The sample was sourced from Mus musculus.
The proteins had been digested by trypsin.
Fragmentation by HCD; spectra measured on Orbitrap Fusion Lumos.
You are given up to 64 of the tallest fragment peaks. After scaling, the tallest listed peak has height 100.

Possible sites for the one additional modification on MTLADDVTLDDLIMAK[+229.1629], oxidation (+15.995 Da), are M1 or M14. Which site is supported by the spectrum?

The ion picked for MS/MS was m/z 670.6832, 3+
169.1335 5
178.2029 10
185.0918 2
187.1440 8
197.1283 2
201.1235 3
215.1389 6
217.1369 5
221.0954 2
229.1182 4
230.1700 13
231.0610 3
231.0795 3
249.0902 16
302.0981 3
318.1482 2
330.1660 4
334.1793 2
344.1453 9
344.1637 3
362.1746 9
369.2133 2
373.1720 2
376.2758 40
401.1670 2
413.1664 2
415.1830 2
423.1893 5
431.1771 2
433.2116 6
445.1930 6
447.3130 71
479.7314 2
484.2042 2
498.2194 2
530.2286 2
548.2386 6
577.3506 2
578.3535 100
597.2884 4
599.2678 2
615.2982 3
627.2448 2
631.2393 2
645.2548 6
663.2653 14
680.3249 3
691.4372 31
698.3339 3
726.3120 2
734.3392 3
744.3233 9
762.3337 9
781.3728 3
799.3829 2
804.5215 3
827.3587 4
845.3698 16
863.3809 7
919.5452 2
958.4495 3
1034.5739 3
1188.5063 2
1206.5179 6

It is M1, and not M14, that fits b2+ at 249.0902, y3+ at 578.3535 and y4+ at 691.4372. The modification is on M1: M[+15.9949]TLADDVTLDDLIMAK[+229.1629].

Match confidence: high, 99%
Fragment matches: b2-CH4SO+ 185.0918; internal TL-CO 187.1440; internal TL-H2O 197.1283; internal VT 201.1235; internal TL 215.1389; a2+ 221.0954; internal LD 229.1182; tag ion 230.1700; internal DD 231.0610; b2-H2O+ 231.0795; b2+ 249.0902; internal ADD 302.0981; internal TLD 330.1660; a3+ 334.1793; internal LDD 344.1453; b3-H2O+ 344.1637; b3+ 362.1746; b4-CH4SO+ 369.2133; y1+ 376.2758; internal ADDV 401.1670; internal LADD 415.1830; internal DDVT 431.1771; b4+ 433.2116; internal TLDD 445.1930; y2+ 447.3130; b5-H2O+ 530.2286; b5+ 548.2386; y3+ 578.3535; b6-CH4SO+ 599.2678; b6-H2O+ 645.2548; b6+ 663.2653; y4+ 691.4372; b7-CH4SO+ 698.3339; a7+ 734.3392; b7-H2O+ 744.3233; b7+ 762.3337; b8-CH4SO+ 799.3829; y5+ 804.5215; b8-H2O+ 845.3698; b8+ 863.3809; y6+ 919.5452; b9-H2O+ 958.4495; y7+ 1034.5739; b11-H2O+ 1188.5063; b11+ 1206.5179